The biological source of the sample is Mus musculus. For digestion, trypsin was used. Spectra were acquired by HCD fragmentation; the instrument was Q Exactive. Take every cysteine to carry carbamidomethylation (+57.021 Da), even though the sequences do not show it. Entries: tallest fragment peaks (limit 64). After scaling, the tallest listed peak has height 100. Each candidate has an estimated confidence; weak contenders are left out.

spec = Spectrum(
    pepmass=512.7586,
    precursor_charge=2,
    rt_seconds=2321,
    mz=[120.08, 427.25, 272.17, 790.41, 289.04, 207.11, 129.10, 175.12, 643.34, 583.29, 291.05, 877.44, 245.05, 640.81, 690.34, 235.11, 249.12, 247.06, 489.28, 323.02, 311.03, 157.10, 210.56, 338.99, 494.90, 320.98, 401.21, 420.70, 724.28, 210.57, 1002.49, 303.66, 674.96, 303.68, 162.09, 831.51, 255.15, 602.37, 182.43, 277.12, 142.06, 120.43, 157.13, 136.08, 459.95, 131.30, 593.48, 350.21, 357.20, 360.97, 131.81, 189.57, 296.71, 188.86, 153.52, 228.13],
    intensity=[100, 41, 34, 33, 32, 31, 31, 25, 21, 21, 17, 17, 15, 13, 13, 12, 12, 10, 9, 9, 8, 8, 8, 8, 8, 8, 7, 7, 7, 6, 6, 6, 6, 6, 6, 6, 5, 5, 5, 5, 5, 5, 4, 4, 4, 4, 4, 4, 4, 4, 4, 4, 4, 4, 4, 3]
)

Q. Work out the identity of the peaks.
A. 175.12 y1+; 272.17 y2+; 401.21 y3+; 643.34 y5+; 790.41 y6+; 877.44 y7+; 235.11 b2+; 255.15 y2-NH3+; 207.11 a2+; 249.12 int(FE-CO); 277.12 int(FE); 120.08 Imm-F

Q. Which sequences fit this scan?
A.
1. FSFEIEPR - 99%

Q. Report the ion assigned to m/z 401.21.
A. The ion y3+ gives the peak at m/z 401.21; it corresponds to the last 3 residues (EPR), charge 1+.

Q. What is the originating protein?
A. Melanoma-associated antigen D1 (Tro, Q6DIC6), residues 848 to 855; it is shared, with other genes numbering 2.

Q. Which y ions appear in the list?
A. y1, y2, y3, y5, y6 and y7.

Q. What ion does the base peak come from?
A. m/z 120.08 is Imm-F: the immonium ion of phenylalanine.